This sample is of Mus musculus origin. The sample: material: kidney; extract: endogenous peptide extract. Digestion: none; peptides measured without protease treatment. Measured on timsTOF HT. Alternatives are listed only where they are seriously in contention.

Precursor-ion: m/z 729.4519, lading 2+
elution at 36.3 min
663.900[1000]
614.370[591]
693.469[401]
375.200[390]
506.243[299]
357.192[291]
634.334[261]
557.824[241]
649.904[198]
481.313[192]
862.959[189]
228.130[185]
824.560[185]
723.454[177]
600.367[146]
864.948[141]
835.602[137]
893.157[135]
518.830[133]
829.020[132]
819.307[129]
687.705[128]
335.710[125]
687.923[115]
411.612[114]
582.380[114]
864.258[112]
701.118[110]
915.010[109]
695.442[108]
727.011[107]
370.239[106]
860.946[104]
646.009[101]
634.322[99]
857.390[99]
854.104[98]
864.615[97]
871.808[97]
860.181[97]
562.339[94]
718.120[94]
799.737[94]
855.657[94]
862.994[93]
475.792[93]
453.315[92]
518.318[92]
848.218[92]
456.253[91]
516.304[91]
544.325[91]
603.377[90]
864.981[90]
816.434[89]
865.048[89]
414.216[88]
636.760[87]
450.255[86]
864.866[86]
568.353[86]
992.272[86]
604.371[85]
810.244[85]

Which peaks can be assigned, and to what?
824.56 y8+, 228.13 b2+, 375.20 b3+, 506.24 b4+, 634.33 b5+, 557.82 b10++, 614.37 b11++, 663.90 b12++, 357.19 b3-H2O+, 414.22 internal MKPG, 481.31 internal PGKVV

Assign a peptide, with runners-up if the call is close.
(+42.01)-GKFMKPGKVVLVL
Est. probability: 99%

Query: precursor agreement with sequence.
The deviation from the calculated m/z of 729.4493 is +3.6 ppm.

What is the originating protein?
Large ribosomal subunit protein eL27 (Rpl27, P61358), residues 2 to 14.

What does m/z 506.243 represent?
Peak m/z 506.243 -> b4+: the first 4 residues (GKFM), charge 1+.